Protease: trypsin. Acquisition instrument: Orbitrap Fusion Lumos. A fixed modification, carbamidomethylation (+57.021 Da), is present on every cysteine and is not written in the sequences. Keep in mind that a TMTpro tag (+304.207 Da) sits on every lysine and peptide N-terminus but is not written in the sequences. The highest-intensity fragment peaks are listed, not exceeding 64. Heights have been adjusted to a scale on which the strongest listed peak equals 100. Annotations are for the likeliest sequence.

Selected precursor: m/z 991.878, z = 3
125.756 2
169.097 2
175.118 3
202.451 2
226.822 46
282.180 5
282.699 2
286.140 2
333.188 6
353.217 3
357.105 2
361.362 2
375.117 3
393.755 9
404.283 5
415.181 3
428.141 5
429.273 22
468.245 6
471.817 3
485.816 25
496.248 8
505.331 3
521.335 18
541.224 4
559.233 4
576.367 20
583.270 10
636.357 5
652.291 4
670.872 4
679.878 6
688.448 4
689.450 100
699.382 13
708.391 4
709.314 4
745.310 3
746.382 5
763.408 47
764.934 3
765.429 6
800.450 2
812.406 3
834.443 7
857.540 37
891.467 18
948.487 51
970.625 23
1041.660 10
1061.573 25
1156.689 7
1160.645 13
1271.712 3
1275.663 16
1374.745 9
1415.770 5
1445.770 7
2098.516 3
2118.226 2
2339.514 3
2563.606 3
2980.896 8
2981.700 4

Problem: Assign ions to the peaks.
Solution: y1 +R (175.118); y3 +SA (333.188); y4 +Y (496.248); y7 +PGI (763.408); y8 +A (834.443); y9 +G (891.467); y10 +G (948.487); y11 +L (1061.573); y12 +V (1160.645); y13 +D (1275.663); y14 +V (1374.745); y15 +A (1445.770); b1 +V (404.283); b2 +T (505.331); b3 +A (576.367); b4 +L (689.450); b6 +PA (857.540); b7 +I (970.625); b8 +A (1041.660); b9 +D (1156.689); b10 +D (1271.712); b12 +SG (1415.770); y7-NH3 (746.382); int PA (169.097); int ALP (282.180); int AVD (286.140); int ALPA (353.217); int DDSG (375.117); int IADD (415.181); int PAIAD (468.245); int PAIADD (583.270)

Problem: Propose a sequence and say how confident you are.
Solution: VTALPAIADDSGLAVDVLGGAPGIYSAR
Probability: 99%
Not ruled out: none in contention

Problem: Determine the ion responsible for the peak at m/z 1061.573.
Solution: m/z 1061.573 is labelled y11, which refers to the last 11 residues (LGGAPGIYSAR), charge 1+.

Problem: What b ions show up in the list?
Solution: b1, b2, b3, b4, b6, b7, b8, b9, b10 and b12.

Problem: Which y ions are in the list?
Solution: y1, y3, y4, y7, y8, y9, y10, y11, y12, y13, y14 and y15.

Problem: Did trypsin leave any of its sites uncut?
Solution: None present.